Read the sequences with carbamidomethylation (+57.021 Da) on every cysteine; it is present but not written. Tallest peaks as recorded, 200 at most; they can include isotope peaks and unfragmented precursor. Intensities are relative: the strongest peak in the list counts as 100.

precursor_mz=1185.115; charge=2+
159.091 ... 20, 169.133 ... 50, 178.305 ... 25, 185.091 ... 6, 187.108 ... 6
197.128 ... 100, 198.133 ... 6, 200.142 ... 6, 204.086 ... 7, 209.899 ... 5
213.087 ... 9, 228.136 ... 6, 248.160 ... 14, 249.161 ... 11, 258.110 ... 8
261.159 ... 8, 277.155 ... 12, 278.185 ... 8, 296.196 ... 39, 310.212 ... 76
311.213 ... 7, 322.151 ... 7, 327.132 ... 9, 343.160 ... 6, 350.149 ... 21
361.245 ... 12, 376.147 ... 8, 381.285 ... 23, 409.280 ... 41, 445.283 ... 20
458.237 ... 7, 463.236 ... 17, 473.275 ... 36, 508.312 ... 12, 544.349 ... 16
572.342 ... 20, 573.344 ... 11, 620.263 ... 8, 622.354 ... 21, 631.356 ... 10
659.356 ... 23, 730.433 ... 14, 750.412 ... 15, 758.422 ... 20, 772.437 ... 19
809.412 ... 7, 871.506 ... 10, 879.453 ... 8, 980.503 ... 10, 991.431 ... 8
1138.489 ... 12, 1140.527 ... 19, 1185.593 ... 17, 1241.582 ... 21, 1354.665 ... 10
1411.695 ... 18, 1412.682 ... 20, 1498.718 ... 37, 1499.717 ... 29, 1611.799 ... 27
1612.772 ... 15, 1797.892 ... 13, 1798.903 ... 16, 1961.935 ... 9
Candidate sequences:
1. VPVLYWLSGLTCTEQNFITK, 99%
Molecular formula: C110H169N25O31S; Backbone bonds with an ion: 17 of 19; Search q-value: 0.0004
Ion assignments: b(2) 197.128, int. PVL 310.212, a(2) 169.133, b(4) 409.280, b(3) 296.196, y(13) 1498.718, int. PVLY 473.275, y(13) isotope 1499.717, y(14) 1611.799, a(4) 381.285, int. PVLYW 659.356, y(10) 1241.582, y(5) 622.354, int. YW 350.149, b(6) 758.422, b(5) 572.342, imm(W) 159.091, y(9) 1140.527, int. PVLYWL 772.437, y(12) 1411.695, int. LYW 463.236, a(5) 544.349, y(15) isotope 1798.903, y(6) 750.412, y(2) 248.160, y(15) 1797.892, int. LY 277.155, y(3) 361.245, y(4) 508.312, int. LY-CO 249.161, b(5) isotope 573.344, y(11) 1354.665, y(8) 980.503, b(7) 871.506, y(7) 879.453, int. FI 261.159, b(3)-H2O 278.185, int. EQ 258.110, int. PVL isotope 311.213, b(2) isotope 198.133

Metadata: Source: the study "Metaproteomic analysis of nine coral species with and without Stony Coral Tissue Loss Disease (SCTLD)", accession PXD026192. Sample details: organism: Dichocoenia stokesii; material: coral nubbin (tissue with skeleton). The protease used was trypsin. Analysis was carried out on Orbitrap Fusion Lumos.